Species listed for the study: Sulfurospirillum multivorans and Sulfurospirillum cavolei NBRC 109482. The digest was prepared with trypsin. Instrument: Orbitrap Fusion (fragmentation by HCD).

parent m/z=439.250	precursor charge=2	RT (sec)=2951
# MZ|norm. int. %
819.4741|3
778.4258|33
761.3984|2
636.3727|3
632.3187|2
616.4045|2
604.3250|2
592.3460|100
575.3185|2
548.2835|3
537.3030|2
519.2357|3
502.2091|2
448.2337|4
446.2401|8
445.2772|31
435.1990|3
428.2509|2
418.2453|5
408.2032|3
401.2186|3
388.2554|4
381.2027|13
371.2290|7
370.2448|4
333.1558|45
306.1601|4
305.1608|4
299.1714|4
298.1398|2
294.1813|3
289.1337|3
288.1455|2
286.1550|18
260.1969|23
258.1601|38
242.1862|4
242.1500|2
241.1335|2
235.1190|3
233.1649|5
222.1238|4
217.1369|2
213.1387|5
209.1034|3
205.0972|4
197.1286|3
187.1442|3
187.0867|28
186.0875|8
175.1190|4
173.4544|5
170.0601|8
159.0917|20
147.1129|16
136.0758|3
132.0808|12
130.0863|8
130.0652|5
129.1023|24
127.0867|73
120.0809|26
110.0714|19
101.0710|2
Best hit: VWFGQLK [near certain, 99%]
Mods: none
Elemental formula: C44H64N10O9
Monoisotopic mass: 876.4858 Da
Intensity explained: 65%
Backbone bonds with an ion: 6 of 6
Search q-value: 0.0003
Source protein: Membrane-bound NiFe hydrogenase, cytochrome b subunit (hydC, A0AA86ANH9)
Explained peaks:
101.0710 → imm. Q
120.0809 → imm. F
129.1023 → y1-H2O
130.0863 → y1-NH3
147.1129 → y1
159.0917 → imm. W
186.0875 → GQ internal
205.0972 → FG internal
242.1500 → QL internal
242.1862 → y2-H2O
258.1601 → a2
260.1969 → y2
286.1550 → b2
299.1714 → GQL internal
333.1558 → FGQ internal
370.2448 → y3-H2O
371.2290 → y3-NH3
381.2027 → y6-NH3++
388.2554 → y3
428.2509 → y4-NH3
445.2772 → y4
446.2401 → FGQL internal
519.2357 → WFGQ internal
575.3185 → y5-NH3
592.3460 → y5
761.3984 → y6-NH3
778.4258 → y6